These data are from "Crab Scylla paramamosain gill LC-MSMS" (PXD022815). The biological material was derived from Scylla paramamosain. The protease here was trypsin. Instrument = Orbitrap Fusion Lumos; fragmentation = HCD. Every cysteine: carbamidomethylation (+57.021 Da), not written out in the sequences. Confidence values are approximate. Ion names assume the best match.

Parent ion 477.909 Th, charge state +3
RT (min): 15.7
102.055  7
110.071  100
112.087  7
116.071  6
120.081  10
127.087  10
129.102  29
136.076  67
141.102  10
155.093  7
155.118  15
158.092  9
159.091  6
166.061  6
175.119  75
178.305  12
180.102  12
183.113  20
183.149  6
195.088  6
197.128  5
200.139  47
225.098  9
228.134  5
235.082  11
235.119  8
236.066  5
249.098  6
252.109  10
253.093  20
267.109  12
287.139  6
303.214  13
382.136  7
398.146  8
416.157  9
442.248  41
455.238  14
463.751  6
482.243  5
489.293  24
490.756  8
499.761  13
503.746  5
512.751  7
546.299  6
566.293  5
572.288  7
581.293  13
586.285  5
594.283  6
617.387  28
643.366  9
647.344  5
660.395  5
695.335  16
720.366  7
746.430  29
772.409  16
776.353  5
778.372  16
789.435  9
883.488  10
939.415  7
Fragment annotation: -
Proposed sequence: not identified
Neutral mass: 1430.705 Da